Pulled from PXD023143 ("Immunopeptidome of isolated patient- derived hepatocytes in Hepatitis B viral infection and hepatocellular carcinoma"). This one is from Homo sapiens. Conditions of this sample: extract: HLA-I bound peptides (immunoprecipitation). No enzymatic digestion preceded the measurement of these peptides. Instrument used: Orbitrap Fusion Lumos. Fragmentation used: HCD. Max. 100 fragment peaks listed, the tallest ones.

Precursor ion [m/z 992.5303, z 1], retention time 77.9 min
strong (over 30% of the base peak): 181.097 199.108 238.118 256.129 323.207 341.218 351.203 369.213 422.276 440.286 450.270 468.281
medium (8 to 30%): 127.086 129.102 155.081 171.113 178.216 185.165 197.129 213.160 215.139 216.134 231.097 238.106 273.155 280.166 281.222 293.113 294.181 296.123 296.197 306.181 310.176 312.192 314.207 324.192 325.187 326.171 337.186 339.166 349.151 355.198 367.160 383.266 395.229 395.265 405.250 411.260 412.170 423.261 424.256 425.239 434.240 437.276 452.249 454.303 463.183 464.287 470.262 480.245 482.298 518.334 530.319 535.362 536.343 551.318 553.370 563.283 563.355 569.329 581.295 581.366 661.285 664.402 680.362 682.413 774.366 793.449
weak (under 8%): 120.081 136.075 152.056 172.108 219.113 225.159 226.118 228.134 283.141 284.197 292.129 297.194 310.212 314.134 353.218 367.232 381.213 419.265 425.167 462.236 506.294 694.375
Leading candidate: GPTLVITEY (prob. 0.99)
Molecular formula: C46H73N9O15
Precursor error: +0.4 ppm
Backbone bonds with an ion: 6 of 8
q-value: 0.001
Source protein: Mast/stem cell growth factor receptor Kit (KIT, P10721)
Precursor neutral mass: 991.523 Da
Residues the ladder does not order: G1-P2, E8-Y9
Ions assigned:
m/z 127.086: a2
m/z 136.075: Y immonium
m/z 155.081: b2
m/z 228.134: a3
m/z 256.129: b3
m/z 293.113: y2-18
m/z 294.181: int. PTL-18
m/z 296.197: int. TLV-18
m/z 312.192: int. PTL
m/z 314.207: int. TLV
m/z 341.218: a4
m/z 351.203: b4-18
m/z 369.213: b4
m/z 411.260: int. PTLV
m/z 412.170: y3
m/z 440.286: a5
m/z 450.270: b5-18
m/z 468.281: b5
m/z 553.370: a6
m/z 563.355: b6-18
m/z 581.366: b6
m/z 664.402: b7-18
m/z 682.413: b7
m/z 793.449: b8-18